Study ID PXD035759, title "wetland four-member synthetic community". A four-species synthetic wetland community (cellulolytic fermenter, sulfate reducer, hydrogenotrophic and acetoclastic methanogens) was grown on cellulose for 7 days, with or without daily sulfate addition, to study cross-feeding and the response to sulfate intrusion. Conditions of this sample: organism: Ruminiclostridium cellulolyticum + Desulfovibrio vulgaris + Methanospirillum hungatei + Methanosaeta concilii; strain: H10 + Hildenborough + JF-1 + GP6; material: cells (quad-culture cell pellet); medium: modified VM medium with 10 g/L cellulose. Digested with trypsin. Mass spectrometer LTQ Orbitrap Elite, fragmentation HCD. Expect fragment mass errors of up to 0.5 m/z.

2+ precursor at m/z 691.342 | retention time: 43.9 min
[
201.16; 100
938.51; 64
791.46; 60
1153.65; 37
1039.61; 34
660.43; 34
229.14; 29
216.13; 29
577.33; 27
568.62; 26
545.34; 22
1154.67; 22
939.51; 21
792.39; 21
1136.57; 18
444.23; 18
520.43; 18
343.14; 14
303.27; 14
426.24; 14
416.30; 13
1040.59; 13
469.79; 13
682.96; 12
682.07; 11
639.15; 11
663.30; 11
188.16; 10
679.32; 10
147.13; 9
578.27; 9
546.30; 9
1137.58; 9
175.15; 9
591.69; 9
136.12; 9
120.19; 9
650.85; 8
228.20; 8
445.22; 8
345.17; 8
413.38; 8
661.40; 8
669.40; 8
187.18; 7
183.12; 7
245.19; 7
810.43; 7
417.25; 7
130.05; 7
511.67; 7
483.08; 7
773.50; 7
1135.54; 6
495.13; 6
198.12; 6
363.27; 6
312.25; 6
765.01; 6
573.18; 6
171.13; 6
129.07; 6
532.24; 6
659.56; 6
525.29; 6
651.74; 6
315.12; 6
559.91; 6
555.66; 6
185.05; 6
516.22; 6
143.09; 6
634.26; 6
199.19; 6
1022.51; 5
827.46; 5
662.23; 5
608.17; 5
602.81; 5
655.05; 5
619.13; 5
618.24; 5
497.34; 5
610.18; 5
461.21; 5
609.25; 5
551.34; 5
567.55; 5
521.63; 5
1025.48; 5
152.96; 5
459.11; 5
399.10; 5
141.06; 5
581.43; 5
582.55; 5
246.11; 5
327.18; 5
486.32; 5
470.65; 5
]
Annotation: immonium F at 120.19, y1 at 147.13, a2 at 201.16, b2 at 229.14, y2 at 303.27, a3 at 315.12, b3 at 343.14, y3 at 416.30, b4-H2O at 426.24, b4 at 444.23, y7^2 at 469.79, y8^2 at 520.43, y4 at 545.34, y4 M+1 at 546.30, y9^2 at 577.33, y5 at 660.43, y5 M+1 at 661.40, y6-H2O at 773.50, y6 at 791.46, y6 M+1 at 792.39, y7 at 938.51, y7 M+1 at 939.51, y8-NH3 at 1022.51, y8 at 1039.61, y8 M+1 at 1040.59, y9-H2O at 1135.54, y9-NH3 at 1136.57, y9-NH3 M+1 at 1137.58, y9 at 1153.65, y9 M+1 at 1154.67
Call: DINTFMDELRK (confidence 0.99)
Modifications: none
Elemental formula: C59H96N16O20S
Theoretical neutral mass: 1380.6708 Da
Explained intensity: 57%
Bond coverage: 9 of 10
Protein match: Transcriptional repressor NrdR (nrdR, B8I3X2)
Residues: 136-146
Precursor neutral mass: 1380.669 Da